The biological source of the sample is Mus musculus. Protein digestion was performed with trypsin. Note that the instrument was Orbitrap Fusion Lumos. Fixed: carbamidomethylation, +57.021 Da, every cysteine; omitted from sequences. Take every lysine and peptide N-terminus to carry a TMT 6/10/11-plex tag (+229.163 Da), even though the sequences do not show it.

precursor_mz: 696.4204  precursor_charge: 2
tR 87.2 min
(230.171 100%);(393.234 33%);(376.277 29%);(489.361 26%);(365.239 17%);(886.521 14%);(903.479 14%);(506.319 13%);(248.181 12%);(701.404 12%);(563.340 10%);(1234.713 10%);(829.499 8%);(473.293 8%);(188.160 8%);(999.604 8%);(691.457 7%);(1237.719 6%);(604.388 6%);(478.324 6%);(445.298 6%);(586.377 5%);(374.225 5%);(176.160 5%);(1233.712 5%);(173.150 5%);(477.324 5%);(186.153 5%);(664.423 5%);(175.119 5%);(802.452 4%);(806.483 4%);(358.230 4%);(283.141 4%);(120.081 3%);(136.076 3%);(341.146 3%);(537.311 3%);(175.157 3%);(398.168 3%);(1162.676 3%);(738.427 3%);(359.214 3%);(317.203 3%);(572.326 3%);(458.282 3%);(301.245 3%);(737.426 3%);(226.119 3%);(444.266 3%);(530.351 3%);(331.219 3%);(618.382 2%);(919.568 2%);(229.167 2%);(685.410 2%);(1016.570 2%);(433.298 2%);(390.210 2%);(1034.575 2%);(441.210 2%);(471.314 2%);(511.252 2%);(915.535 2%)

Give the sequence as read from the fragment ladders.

In neutral form, the 2+ precursor at m/z 696.4204 has a mass of 1390.826 Da.

For the y series, read from the C-terminus and start from water plus a proton (19.018):
y1 376.277: +357.259 = K(+229.16)
y2 489.361: +113.084 = L/I
y3 604.388: +115.027 = D
y5 829.499: +225.111 = a gap (could be P + Q, in either order)
y6 886.521: +57.022 = G
y7 999.604: +113.083 = L/I
Taking the last y ion from MH+ leaves 392.23 = Y with the terminal +229.16

b fragments, read from the N-terminus, starting with one proton (1.007):
b1 393.234: +392.227 = Y with the terminal +229.16
b2 506.319: +113.085 = L/I
b3 563.340: +57.021 = G
b ion 903.479: +340.139 = a gap of unknown composition
b ion 1016.570: +113.091 = L/I
From the end of the b ladder to the whole peptide (MH+, less water): 357.25 = K(+229.16)

Putting the steps together: YLG[gap 225.111]DLK. This is not a full sequence. Each L may be isoleucine.

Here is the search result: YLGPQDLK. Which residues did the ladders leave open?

225.111: PQ, 225.111 by calculation
Calculated mass 1390.823 Da; observed 1390.826 Da.

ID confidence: 99%
Annotation:
- y1, 376.277
- y2, 489.361
- y3, 604.388
- y5, 829.499
- y6, 886.521
- y7, 999.604
- b1, 393.234
- b2, 506.319
- b3, 563.340
- b6, 903.479
- b7, 1016.570
- y3-H2O, 586.377
- a1, 365.239
- a2, 478.324
- int. GPQ, 283.141
- int. PQD, 341.146
- int. GPQD, 398.168
- Imm-Y, 136.076
- whole tag, 230.171